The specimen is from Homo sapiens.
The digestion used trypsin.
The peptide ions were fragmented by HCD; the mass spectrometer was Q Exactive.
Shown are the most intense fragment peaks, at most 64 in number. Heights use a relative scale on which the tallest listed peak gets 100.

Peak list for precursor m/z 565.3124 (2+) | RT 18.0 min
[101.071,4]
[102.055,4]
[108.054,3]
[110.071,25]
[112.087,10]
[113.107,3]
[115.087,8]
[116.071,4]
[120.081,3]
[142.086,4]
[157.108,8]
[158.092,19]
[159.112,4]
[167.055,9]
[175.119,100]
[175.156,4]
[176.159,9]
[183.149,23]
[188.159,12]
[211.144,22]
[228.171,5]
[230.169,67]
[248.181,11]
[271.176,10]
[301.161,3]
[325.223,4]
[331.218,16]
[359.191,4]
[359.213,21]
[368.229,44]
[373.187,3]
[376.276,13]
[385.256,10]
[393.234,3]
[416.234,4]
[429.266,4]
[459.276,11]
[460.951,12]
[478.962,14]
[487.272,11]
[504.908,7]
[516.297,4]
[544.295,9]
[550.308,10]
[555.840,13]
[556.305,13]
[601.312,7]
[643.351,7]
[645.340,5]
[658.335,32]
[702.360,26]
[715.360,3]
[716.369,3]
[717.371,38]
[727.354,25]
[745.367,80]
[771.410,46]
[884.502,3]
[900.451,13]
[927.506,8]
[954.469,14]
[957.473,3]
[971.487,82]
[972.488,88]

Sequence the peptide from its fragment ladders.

Precursor (2+) at m/z 565.3124: neutral mass 1128.610 Da.

From a start of water plus a proton (19.018), the y ions read from the C-terminal end:
y1 175.119: +156.101 = R
y3 385.256: +210.137 = tentatively L/I + P, order unknown
y? 643.351: +258.095 = possibly E + E
y? 771.410: +128.059 = tentatively Q, or A + G, order unknown
MH+ minus the last y ion: 358.21 = E with the terminal +229.16

b ladder from the N-terminus, baseline proton = 1.007:
b1 359.213: +358.206 = E with the terminal +229.16
b2 416.234: +57.021 = G
b3 487.272: +71.038 = A
b4 544.295: +57.023 = G
b5 601.312: +57.017 = G
b6 658.335: +57.023 = G
b7 745.367: +87.032 = S
End of the b ladder to MH+ - H2O: 366.24 = a gap of unknown composition

So far the sequence reads [+229.1629]-EGAGGGS[210.137]R, with masses in place of the unread parts.

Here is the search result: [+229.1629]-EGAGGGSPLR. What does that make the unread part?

210.137 Da is PL, whose residues add up to 210.137.
The peptide's calculated mass is 1128.609 Da.

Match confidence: confident, 99%
Explained peaks:
imm. E: 102.055
imm. R-NH3: 112.087
y1-H2O: 157.108
y1-NH3: 158.092
y1: 175.119
int PL-CO: 183.149
int PL: 211.144
intact tag: 230.169
y2-NH3: 271.176
a1: 331.218
b1: 359.213
y3-NH3: 368.229
y3: 385.256
b2: 416.234
a3: 459.276
b3: 487.272
a4: 516.297
b4: 544.295
prec-H2O++: 556.305
b5: 601.312
y7: 643.351
b6: 658.335
a7: 717.371
b7-H2O: 727.354
b7: 745.367
y9: 771.410